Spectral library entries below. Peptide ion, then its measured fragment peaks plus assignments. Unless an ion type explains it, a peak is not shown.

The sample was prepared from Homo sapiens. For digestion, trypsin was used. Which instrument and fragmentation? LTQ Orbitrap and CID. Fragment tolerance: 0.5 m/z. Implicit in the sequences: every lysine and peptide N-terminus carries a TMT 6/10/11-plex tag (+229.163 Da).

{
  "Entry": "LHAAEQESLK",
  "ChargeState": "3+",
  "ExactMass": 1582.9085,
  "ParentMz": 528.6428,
  "MZ": [276.17,311.87,376.22,377.32,417.30,440.28,480.19,489.37,490.41,504.89,517.09,522.83,539.76,548.40,551.25,576.25,577.31,595.92,604.94,622.31,623.31,687.42,705.46,706.55,833.42],
  "intensity": [36,72,856,121,64,395,81,286,97,999,113,671,260,419,80,458,134,385,207,98,40,34,239,40,49],
  "ion": ["b3 2+","b4 2+","y1","y1 isotope","y5 2+","b6 2+","b2","y2","y2 isotope","b7 2+","y7 2+","parent-H2O 3+","b8-NH3 2+ or b8-H2O 2+","b8 2+","b3","y3","y3 isotope","b9-H2O 2+","b9 2+","b4","b4 isotope","y4-H2O","y4","y4 isotope","y5"]
}
Match probability: 99%

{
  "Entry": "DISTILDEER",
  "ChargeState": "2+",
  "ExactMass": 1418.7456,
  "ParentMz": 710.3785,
  "MZ": [304.06,345.11,415.13,433.15,434.12,458.28,545.38,646.21,701.26,741.27,759.28,760.44,962.33,987.43,988.40,1075.51,1116.52,1245.60,1246.50],
  "intensity": [419,263,86,556,86,110,119,145,300,125,300,106,208,999,194,274,617,234,90],
  "ion": ["y2","b1","y3-H2O","y3","y3 isotope","b2","b3","b4","parent-H2O 2+","b5-H2O","b5","b5 isotope","y8","b7","b7 isotope","y9","b8","b9","b9 isotope"]
}
Match probability: 99%

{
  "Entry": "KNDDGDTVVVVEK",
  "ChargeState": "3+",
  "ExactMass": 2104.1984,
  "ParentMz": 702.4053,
  "MZ": [376.24,466.33,505.27,552.34,602.88,604.18,643.52,652.32,696.38,751.20,800.91,802.42,865.42,901.48,1002.53,1003.45,1174.74,1175.84,1289.52],
  "intensity": [193,535,257,999,385,547,474,519,150,398,259,251,114,85,152,92,141,56,60],
  "ion": ["y1","b4 2+","y2","b6 2+","b7 2+","y3","b8-H2O 2+","b8 2+","parent-H2O 3+","b10 2+","b11 2+","y5","b12 2+","y6","y7","y7 isotope","y9","y9 isotope","y10"]
}
Match probability: 99%

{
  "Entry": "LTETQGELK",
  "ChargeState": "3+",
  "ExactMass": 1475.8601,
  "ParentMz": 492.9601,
  "MZ": [337.99,376.23,377.23,392.87,401.69,402.39,430.33,472.33,489.31,542.35,551.44,573.27,618.33,656.30,657.36,674.28,675.54,802.41,859.44,988.42,989.54],
  "intensity": [136,629,103,164,55,50,210,49,198,48,999,124,54,30,33,89,201,217,55,113,72],
  "ion": ["b4 2+ or y4 2+","y1","y1 isotope","b5-H2O 2+","b5 2+","y5 2+","b6 2+","y2-NH3","y2","b8-H2O 2+","b8 2+","b3","y3","b4-H2O","y4-H2O","b4","y4","b5","b6","b7","b7 isotope"]
}
Match probability: 99%

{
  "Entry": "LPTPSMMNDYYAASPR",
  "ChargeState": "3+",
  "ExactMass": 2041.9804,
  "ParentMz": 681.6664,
  "MZ": [272.18,343.34,359.20,360.21,430.26,501.25,502.20,541.33,608.95,664.20,690.47,725.42,772.34,807.25,827.32,856.39,857.41,886.20,987.39,1056.47],
  "intensity": [382,166,950,197,280,364,99,368,112,377,246,89,999,625,170,251,147,212,99,125],
  "ion": ["y2","b1","y3","y3 isotope","y4","y5","y5 isotope","b3","b9 2+","y6","b10 2+","b5","b11 2+","b12 2+","y7","b6","b6 isotope","b14 2+","b7","y9"]
}
Match probability: 99%